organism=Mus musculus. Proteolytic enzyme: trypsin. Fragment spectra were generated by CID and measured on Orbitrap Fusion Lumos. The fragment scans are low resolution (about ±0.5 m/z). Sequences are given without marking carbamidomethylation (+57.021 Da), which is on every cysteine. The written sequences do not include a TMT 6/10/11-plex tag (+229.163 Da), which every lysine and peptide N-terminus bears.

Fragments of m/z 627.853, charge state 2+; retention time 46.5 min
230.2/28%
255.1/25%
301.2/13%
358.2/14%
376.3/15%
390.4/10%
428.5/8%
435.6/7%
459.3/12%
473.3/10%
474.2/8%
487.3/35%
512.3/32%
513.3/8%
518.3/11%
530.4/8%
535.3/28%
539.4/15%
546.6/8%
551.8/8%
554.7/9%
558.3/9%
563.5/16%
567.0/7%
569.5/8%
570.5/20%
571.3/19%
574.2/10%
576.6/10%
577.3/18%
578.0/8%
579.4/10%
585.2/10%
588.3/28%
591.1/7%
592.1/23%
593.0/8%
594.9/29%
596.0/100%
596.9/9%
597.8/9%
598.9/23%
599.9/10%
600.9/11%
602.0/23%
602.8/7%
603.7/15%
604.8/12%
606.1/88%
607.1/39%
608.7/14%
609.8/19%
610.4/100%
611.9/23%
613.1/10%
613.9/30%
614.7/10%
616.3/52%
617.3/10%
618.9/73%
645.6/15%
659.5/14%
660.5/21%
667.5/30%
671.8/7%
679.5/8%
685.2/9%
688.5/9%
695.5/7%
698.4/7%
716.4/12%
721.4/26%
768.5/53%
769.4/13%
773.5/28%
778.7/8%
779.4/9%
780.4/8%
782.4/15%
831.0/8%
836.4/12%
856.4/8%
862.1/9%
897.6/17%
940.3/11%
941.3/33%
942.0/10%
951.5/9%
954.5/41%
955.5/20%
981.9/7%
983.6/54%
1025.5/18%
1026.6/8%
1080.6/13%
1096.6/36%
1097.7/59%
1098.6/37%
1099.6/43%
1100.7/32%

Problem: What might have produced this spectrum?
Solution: AGETGAGPLPR
ID confidence: very strong, 99%
Next best: none in contention

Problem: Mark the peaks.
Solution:
301.2: b1
358.2: b2
459.3: a3
487.3: b3
539.4: y5
570.5: b4-H2O
588.3: b4
610.4: y6
618.9: precursor-H2O 2+
667.5: y7
698.4: b6-H2O
716.4: b6
768.5: y8
769.4: y8 13C
773.5: b7
897.6: y9
954.5: y10
955.5: y10 13C
983.6: b9
1080.6: b10

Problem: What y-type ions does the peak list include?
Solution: y5, y6, y7, y8, y9 and y10.